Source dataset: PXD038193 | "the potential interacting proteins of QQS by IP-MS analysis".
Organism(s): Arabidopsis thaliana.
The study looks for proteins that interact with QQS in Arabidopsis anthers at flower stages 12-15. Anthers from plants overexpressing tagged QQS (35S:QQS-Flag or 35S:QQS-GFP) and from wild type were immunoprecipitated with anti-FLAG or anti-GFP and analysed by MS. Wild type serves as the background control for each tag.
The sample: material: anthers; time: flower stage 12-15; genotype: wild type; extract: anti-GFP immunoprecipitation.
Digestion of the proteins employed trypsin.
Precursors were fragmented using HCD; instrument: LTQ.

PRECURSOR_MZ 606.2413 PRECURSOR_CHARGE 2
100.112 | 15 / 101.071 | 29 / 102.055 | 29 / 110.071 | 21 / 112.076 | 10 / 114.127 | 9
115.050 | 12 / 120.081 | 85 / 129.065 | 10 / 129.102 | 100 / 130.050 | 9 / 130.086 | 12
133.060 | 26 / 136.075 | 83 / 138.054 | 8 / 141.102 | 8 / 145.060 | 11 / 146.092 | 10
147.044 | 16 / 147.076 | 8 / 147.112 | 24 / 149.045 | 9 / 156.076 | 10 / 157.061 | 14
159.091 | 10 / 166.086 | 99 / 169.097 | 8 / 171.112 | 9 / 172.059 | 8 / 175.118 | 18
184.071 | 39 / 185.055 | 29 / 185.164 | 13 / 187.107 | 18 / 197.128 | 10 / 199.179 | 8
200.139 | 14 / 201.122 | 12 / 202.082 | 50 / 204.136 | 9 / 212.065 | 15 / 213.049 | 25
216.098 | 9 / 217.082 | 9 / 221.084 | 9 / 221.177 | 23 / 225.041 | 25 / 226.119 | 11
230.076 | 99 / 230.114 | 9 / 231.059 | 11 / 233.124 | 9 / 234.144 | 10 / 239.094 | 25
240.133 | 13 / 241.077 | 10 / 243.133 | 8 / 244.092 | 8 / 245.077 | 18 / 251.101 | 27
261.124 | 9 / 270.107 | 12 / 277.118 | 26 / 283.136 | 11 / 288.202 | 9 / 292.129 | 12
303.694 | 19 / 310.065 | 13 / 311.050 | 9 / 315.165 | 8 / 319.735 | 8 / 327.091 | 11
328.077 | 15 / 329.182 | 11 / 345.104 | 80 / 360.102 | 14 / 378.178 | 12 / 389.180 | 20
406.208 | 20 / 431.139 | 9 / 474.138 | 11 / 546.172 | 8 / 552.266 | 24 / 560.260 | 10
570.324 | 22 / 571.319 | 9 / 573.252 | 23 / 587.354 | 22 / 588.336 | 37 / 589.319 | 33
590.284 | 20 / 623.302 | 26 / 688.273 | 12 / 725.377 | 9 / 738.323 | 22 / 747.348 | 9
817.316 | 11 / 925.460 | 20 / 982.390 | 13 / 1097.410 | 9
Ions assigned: 102.055 is immonium E; 120.081 is immonium F; 166.086 is y1; 202.082 is a2; 212.065 is b2-H2O; 213.049 is b2-NH3; 230.076 is b2; 277.118 is y2-H2O; 315.165 is int(DAK); 327.091 is b3-H2O; 328.077 is b3-NH3; 329.182 is int(AKE); 345.104 is b3; 360.102 is int(DDE); 431.139 is int(DEDA); 474.138 is b4; 552.266 is y4; 623.302 is y5; 738.323 is y6; 982.390 is y8; 1097.410 is y9
Top hit: NDDEDAKEEF
Probability correct: 99%
Close rivals: none
PTMs: none | Calculated mass: 1210.4626 Da | Intensity explained: 34% | Bonds covered: 7 of 9 | Measured neutral mass: 1210.468 Da | Peptide ends: one end was not made by the enzyme